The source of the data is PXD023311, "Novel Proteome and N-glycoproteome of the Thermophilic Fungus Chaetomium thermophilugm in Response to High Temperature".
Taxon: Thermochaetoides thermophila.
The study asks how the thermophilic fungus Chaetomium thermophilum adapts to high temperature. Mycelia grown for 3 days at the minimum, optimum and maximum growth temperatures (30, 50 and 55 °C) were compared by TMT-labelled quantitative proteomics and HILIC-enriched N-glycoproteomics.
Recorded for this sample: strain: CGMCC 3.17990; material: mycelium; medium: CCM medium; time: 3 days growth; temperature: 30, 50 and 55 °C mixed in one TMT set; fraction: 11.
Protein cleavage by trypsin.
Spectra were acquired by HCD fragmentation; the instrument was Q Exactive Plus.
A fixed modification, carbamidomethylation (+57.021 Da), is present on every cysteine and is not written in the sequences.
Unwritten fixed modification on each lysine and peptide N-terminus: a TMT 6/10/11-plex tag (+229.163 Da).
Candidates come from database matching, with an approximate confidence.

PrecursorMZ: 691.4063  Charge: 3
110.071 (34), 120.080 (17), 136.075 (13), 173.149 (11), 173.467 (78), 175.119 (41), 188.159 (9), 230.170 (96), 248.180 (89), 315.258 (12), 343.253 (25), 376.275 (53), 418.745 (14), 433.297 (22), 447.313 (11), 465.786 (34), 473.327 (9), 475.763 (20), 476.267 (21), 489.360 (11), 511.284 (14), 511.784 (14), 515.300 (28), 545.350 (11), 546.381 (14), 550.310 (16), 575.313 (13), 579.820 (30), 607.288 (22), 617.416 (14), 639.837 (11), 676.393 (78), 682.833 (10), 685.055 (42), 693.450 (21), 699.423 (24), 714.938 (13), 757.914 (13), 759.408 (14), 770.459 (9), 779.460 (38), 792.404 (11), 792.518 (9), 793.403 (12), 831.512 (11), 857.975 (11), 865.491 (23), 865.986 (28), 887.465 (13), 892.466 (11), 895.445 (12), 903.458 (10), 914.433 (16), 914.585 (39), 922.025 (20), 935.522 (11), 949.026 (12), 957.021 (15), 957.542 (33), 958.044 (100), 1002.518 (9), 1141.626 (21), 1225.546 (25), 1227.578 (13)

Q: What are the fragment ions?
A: 230.170 tag ion, 315.258 a1, 343.253 b1, 376.275 y1, 489.360 y2, 515.300 b3, 579.820 b9^2, 617.416 y4, 714.938 y12^2, 770.459 y13-H2O^2, 779.460 y13^2, 865.491 y15^2, 865.986 y15^2 iso1, 903.458 b7, 914.585 y7, 1002.518 b8

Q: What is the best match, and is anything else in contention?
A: IGDESTAVRPSLGAIK
Match probability: 98%

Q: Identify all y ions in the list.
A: y1, y2, y4, y7, y12, y13 and y15.

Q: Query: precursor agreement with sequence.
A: Expected m/z 691.4087; deviation -3.5 ppm.

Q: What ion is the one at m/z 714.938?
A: m/z 714.938: y12^2, the last 12 residues (STAVRPSLGAIK), charge 2+.

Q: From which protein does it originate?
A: HECT-type E3 ubiquitin transferase (CTHT_0043540, G0S8V3, Chaetomium thermophilum), residues 1626 to 1641.